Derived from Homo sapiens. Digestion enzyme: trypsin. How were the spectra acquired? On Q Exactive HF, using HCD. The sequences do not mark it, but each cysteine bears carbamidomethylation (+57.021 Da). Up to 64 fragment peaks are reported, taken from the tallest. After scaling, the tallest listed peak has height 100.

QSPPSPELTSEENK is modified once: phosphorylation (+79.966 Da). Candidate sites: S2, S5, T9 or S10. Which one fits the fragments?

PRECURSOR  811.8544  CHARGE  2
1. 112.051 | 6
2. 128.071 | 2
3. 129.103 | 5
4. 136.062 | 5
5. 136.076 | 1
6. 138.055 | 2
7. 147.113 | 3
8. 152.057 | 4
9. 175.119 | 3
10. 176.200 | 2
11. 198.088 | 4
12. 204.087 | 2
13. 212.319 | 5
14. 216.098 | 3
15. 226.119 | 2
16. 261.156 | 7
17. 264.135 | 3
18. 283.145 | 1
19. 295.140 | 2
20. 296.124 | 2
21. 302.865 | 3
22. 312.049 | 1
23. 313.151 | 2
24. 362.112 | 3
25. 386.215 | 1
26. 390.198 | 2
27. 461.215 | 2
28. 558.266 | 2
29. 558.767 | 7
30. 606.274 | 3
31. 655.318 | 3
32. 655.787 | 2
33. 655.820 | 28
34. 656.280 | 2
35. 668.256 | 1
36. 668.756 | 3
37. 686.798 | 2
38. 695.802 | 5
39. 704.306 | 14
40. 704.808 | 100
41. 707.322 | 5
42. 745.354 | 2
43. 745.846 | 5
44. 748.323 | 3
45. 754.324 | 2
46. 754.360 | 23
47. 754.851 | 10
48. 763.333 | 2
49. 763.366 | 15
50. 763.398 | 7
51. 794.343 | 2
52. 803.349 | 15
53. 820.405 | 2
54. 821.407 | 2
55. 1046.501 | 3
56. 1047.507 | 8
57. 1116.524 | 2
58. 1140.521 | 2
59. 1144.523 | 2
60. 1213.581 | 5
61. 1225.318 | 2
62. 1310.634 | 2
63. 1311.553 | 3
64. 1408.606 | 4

S5, not S2, is consistent with b2 at 216.098, b3 at 313.151 and y12^2 at 704.306. Evidence: y6 at 707.322, y7 at 820.405 and y9 at 1046.501. Fits S5. Does not fit T9. On the basis of y5 at 606.274, y6 at 707.322 and y9 at 1046.501, the site that fits is S5, not S10. S5 is the modified position, so the peptide reads QSPPS(+79.97)PELTSEENK.

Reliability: very high, 99%
Peaks accounted for:
y1 147.113
y2 261.156
y3 390.198
y5 606.274
y6 707.322
y7 820.405
y9 1046.501
y11^2 655.787
y12^2 704.306
b2 216.098
b3 313.151
y1-H2O 129.103
y10-H3PO4^2 558.266
y12-H3PO4^2 655.318
b2-H2O 198.088
b3-H2O 295.140
b3-NH3 296.124
internal PPS(+79.97) 362.112
y7 13C 821.407